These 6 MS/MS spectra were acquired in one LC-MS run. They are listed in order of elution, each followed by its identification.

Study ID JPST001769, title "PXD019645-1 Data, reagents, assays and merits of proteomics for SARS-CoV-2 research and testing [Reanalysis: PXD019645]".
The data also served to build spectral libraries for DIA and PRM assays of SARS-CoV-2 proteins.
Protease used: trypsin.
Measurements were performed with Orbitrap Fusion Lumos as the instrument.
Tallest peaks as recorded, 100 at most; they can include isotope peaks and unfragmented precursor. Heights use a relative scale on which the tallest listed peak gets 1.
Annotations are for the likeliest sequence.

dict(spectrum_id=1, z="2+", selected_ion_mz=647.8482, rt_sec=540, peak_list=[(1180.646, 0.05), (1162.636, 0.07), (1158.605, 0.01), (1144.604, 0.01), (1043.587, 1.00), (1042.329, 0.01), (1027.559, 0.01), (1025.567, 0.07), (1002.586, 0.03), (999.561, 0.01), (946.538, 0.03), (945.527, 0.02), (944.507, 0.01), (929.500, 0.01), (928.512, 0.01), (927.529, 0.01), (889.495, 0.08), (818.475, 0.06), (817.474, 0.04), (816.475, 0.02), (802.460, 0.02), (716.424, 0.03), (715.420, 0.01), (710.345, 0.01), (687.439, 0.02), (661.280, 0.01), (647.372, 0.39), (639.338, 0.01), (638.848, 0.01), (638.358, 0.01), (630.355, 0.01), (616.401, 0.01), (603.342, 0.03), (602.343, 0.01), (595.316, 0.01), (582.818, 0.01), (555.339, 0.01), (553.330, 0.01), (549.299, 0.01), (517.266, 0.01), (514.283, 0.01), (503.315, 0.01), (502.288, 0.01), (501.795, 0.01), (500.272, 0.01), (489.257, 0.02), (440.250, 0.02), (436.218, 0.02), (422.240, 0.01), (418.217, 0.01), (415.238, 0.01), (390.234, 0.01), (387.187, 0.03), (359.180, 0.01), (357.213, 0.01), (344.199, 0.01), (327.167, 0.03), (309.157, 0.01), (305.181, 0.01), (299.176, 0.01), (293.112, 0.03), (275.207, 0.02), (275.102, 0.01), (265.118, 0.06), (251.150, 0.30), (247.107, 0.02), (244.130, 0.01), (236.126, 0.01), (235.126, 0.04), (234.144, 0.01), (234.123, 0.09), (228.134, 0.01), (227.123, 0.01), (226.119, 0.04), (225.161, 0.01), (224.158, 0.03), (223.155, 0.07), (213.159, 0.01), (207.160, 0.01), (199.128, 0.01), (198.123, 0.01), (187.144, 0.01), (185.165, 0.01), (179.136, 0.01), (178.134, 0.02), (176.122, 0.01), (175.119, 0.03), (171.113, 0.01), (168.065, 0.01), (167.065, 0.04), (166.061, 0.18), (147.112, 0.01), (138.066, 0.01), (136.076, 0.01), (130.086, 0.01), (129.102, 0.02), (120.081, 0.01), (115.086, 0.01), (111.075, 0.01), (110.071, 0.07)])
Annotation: 129.10 = y1-18, 130.09 = y1-17, 136.08 = Y immonium, 147.11 = y1, 265.12 = a2, 275.10 = b2-18, 275.21 = y2, 293.11 = b2, 390.23 = y3, 501.80 = y9(2+), 503.32 = y4, 616.40 = y5, 638.85 = precursor-18(2+), 639.34 = precursor-17(2+), 661.28 = b6-18, 687.44 = y6, 802.46 = y7, 889.50 = y8, 1002.59 = y9
Best candidate: EYLSDALLDKK
Est. probability: 90%
Elemental formula: C58H95N13O20
Explained intensity: 11%
Bond coverage: 9 of 10
Precursor neutral mass: 1293.682 Da
Residues the ladder does not order: E1-Y2

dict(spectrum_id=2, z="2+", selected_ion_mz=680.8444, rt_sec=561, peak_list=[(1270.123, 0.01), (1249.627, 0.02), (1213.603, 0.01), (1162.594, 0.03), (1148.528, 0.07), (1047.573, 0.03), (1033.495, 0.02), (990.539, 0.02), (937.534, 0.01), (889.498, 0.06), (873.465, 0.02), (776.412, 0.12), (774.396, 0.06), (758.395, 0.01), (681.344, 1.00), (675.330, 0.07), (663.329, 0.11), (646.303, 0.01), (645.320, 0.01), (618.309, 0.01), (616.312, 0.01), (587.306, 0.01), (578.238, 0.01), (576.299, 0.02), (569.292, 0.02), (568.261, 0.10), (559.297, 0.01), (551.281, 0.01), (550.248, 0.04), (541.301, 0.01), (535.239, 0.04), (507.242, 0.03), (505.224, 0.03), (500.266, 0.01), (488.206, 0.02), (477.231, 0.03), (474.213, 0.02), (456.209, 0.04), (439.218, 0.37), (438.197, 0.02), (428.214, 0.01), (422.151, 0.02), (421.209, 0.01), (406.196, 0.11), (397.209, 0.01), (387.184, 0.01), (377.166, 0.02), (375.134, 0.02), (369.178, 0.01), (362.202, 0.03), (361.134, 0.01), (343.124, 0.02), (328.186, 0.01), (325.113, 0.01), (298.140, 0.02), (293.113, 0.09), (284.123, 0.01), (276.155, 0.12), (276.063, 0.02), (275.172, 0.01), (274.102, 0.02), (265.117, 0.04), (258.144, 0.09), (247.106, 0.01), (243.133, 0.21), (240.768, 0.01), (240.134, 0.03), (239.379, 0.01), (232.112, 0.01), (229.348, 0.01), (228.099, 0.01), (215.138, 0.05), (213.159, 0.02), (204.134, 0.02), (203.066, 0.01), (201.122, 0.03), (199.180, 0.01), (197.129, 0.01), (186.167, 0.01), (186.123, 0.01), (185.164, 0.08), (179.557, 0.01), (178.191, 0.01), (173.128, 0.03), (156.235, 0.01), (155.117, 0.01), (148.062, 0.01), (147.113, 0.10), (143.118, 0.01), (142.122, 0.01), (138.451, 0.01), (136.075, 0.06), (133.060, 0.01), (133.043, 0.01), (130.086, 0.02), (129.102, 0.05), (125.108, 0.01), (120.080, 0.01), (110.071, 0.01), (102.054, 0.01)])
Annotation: 129.10 = y1-18, 130.09 = y1-17, 133.04 = C(cam) immonium, 147.11 = y1, 185.16 = a2, 186.17 = a2 iso1, 213.16 = b2, 328.19 = b3, 377.17 = y3, 505.22 = y4, 618.31 = y5, 675.33 = y6, 774.40 = y7, 873.47 = y8, 1033.50 = y9, 1148.53 = y10
Best candidate: VIDC(cam)VVGLQDDK
Est. probability: 99%
Elemental formula: C57H97N15O21S
Explained intensity: 15%
Bond coverage: 9 of 11
Precursor neutral mass: 1359.674 Da
Residues the ladder does not order: V1-I2

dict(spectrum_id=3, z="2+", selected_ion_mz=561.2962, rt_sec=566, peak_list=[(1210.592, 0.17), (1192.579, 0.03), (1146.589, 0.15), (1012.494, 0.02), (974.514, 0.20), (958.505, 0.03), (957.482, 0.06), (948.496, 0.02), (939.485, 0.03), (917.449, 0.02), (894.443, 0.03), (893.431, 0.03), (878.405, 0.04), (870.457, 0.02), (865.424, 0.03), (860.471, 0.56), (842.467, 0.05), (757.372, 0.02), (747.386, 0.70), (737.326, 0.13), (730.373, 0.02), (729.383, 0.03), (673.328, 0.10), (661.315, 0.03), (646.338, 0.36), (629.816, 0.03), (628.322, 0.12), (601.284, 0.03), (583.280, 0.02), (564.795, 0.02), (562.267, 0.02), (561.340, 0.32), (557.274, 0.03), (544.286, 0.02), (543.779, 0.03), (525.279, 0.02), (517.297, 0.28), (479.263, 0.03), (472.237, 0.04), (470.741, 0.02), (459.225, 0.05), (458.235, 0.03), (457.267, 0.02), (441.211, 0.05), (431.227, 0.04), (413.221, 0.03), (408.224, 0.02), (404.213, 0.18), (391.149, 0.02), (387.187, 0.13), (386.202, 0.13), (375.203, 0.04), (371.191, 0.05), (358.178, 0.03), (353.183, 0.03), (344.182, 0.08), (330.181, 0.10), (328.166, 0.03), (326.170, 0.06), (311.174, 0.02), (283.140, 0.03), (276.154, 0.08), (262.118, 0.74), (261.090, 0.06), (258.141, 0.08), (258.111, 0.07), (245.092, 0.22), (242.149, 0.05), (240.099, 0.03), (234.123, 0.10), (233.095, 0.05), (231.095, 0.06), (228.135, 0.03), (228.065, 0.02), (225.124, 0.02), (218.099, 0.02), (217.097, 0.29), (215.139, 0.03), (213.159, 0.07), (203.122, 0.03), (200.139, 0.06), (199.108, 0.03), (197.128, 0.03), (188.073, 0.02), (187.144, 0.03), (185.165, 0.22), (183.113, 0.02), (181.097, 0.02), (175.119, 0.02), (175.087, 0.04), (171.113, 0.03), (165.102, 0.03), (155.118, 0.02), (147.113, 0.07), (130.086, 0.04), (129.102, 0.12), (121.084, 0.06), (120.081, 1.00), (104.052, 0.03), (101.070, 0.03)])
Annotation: 101.07 = Q immonium, 120.08 = F immonium, 121.08 = F immonium iso1, 129.10 = y1-18, 130.09 = y1-17, 147.11 = y1, 187.14 = internal LT-28, 197.13 = internal LT-18, 200.14 = internal NL-28, 215.14 = internal LT, 228.14 = internal NL, 231.10 = internal TE, 234.12 = a2, 242.15 = internal IQ, 245.09 = b2-17, 258.14 = y2-18, 262.12 = b2, 276.15 = y2, 326.17 = internal LTE-18, 344.18 = internal LTE, 353.18 = internal EIQ-18, 358.18 = b3-17, 371.19 = internal EIQ, 375.20 = b3, 386.20 = y3-18, 387.19 = y3-17, 404.21 = y3, 457.27 = internal LTEI, 458.24 = b4-18, 459.23 = b4-17, 472.24 = internal TEIQ, 517.30 = y4, 646.34 = y5, 729.38 = y6-18, 747.39 = y6, 842.47 = y7-18, 860.47 = y7, 974.51 = y8
Best candidate: FNLTEIQEK
Est. probability: 99%
Elemental formula: C50H80N12O17
Explained intensity: 66%
Bond coverage: 8 of 8
Precursor neutral mass: 1120.578 Da
Residues the ladder does not order: none

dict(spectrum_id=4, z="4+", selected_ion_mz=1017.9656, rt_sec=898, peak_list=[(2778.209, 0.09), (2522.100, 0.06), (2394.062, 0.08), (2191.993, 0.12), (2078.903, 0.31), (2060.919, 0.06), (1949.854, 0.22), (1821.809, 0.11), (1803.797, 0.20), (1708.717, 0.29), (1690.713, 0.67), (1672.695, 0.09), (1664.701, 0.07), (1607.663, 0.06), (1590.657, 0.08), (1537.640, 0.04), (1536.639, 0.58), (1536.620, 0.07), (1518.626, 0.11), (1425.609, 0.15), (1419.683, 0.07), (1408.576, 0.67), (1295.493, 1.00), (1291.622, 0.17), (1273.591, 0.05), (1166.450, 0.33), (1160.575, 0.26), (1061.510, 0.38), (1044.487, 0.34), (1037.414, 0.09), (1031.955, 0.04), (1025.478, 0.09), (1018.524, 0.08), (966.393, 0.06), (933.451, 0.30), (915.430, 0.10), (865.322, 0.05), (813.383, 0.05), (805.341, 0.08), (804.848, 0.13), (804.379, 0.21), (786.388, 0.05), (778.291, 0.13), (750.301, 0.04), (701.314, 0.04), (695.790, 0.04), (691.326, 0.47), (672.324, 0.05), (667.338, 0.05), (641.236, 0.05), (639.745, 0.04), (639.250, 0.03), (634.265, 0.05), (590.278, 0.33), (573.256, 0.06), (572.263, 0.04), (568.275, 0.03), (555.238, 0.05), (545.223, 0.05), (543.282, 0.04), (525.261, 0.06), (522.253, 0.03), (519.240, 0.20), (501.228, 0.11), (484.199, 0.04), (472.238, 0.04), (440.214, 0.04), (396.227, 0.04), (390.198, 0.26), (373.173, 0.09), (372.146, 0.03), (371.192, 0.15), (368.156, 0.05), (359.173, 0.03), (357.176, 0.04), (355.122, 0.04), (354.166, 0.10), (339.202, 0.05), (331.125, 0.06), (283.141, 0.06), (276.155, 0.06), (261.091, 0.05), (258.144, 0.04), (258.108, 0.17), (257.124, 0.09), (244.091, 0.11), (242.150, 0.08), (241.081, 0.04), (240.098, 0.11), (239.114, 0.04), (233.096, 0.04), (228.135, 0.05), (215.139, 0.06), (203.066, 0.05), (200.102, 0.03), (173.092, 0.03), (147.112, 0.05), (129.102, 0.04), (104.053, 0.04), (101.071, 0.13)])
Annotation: 101.07 = Q immonium, 104.05 = M immonium, 129.10 = y1-18, 147.11 = y1, 173.09 = internal TA, 200.10 = internal QA, 203.07 = internal SD, 215.14 = internal TL, 228.14 = internal VQ, 233.10 = a2, 240.10 = internal QE-18, 242.15 = internal LQ, 244.09 = internal EN, 257.12 = internal QQ, 258.11 = internal QE, 258.14 = y2-18, 261.09 = b2, 276.16 = y2, 331.13 = internal SDQ, 357.18 = internal VQE, 359.17 = internal QMV, 371.19 = internal ELQ, 373.17 = y3-17, 390.20 = y3, 472.24 = internal TLQE, 501.23 = y4-18, 519.24 = y4, 522.25 = y9-18(2+), 572.26 = y5-18, 573.26 = y5-17, 590.28 = y5, 639.25 = b11-18(2+), 639.75 = b11-17(2+), 641.24 = b5, 691.33 = y6, 695.79 = b12-18(2+), 750.30 = a6, 778.29 = b6, 786.39 = y7-18, 865.32 = b7, 915.43 = y8-18, 933.45 = y8, 1037.41 = b9, 1044.49 = y9-17, 1061.51 = y9, 1160.58 = y10, 1166.45 = b10, 1291.62 = y11, 1295.49 = b11, 1408.58 = b12, 1419.68 = y12, 1518.63 = b13-18, 1536.64 = b13, 1537.64 = b13 iso1, 1590.66 = b14-17, 1607.66 = b14, 1690.71 = b15-18, 1708.72 = b15, 1803.80 = b16-18, 1821.81 = b16, 1949.85 = b17, 2060.92 = b18-18, 2078.90 = b18, 2191.99 = b19, 2394.06 = b21, 2522.10 = b22, 2778.21 = b24
Best candidate: MEENHHSTAEELQATLQELSDQQQMVQELTAENEK
Est. probability: 99%
Elemental formula: C166H266N48O67S2
Explained intensity: 83%
Bond coverage: 28 of 34
Precursor neutral mass: 4067.833 Da
Residues the ladder does not order: M1-E2, E3-H5, T8-A9, S20-D21, E28-L29

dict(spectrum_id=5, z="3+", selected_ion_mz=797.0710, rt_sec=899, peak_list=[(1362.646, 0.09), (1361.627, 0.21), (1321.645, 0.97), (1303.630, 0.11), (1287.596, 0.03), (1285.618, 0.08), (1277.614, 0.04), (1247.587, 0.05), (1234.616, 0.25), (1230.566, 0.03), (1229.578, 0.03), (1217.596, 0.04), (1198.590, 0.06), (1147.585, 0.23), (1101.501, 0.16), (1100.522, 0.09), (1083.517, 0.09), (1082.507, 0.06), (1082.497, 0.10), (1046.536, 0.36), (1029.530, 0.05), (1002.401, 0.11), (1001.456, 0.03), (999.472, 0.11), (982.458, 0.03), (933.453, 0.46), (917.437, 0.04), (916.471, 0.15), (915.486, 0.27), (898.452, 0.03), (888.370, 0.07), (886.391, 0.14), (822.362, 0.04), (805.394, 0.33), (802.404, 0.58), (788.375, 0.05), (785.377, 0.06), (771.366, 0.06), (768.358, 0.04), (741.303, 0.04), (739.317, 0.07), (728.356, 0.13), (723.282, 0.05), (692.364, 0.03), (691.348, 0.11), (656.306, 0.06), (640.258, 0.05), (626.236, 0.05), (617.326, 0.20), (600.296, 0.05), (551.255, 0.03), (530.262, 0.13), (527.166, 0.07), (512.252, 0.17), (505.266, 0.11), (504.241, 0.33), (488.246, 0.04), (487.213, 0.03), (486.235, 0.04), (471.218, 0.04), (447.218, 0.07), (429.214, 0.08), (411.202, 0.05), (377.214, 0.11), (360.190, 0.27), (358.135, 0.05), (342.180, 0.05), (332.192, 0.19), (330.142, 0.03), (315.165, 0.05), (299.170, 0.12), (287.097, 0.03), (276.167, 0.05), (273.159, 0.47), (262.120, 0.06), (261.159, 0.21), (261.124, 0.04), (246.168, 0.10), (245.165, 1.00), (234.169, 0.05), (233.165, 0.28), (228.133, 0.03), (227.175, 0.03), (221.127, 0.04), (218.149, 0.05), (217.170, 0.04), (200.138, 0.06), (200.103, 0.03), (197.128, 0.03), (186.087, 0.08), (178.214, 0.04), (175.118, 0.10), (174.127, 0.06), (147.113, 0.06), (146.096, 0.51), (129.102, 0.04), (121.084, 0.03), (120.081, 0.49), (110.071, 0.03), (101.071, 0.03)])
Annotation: 101.07 = Q immonium, 110.07 = H immonium, 120.08 = F immonium, 121.08 = F immonium iso1, 129.10 = y1-18, 147.11 = y1, 200.14 = y2-18, 218.15 = y2, 233.17 = a2, 234.17 = a2 iso1, 261.16 = b2, 287.10 = internal GDN, 299.17 = internal LGQ, 315.17 = y3-17, 332.19 = y3, 358.14 = internal GDNA, 429.21 = y4-18, 447.22 = y4, 486.24 = y5-18, 487.21 = y5-17, 504.24 = y5, 527.17 = internal NC(cam)HD, 600.30 = y6-17, 617.33 = y6, 728.36 = y7-17, 771.37 = b6, 785.38 = y8-17, 802.40 = y8, 886.39 = b7, 898.45 = y9-17, 915.49 = y9, 982.46 = b8-17, 999.47 = b8, 1082.51 = b9-18, 1100.52 = b9, 1229.58 = b10-18, 1230.57 = b10-17, 1247.59 = b10, 1361.63 = b11
Best candidate: FLVNC(cam)HDLTFNILGQIGDNAK
Est. probability: 99%
Elemental formula: C106H165N29O32S
Explained intensity: 36%
Bond coverage: 15 of 20
Precursor neutral mass: 2388.191 Da
Residues the ladder does not order: F1-L2, V3-H6, G14-Q15

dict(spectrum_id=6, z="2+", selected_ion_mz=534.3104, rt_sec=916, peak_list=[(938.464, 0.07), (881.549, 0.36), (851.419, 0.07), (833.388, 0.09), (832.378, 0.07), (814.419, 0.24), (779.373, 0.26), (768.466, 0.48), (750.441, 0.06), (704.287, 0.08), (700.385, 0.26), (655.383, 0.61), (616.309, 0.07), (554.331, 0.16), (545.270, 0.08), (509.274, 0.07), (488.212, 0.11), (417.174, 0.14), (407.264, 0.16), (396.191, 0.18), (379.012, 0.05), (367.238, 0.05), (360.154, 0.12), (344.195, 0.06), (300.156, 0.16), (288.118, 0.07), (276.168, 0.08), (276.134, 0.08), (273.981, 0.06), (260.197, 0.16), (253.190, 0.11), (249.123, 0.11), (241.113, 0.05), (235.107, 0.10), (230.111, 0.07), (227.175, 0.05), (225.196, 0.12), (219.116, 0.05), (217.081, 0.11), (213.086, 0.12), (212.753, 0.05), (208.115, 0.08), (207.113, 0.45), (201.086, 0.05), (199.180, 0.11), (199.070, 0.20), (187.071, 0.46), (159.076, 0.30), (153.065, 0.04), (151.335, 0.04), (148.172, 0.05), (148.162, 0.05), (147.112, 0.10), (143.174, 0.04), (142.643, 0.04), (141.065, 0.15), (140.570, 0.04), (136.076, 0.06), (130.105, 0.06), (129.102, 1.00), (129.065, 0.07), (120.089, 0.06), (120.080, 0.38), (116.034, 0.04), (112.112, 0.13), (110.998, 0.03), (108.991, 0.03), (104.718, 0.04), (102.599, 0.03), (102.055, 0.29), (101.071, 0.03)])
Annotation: 102.06 = E immonium, 120.08 = F immonium, 129.10 = y1-18, 130.11 = y1-18 iso1, 147.11 = y1, 159.08 = a2, 187.07 = b2, 260.20 = y2, 300.16 = b3, 396.19 = internal TFF, 407.26 = y3, 509.27 = internal LTFF, 554.33 = y4, 655.38 = y5, 768.47 = y6, 881.55 = y7
Best candidate: GELLTFFLK
Est. probability: 99%
Elemental formula: C53H82N10O13
Explained intensity: 50%
Bond coverage: 7 of 8
Precursor neutral mass: 1066.606 Da
Residues the ladder does not order: G1-E2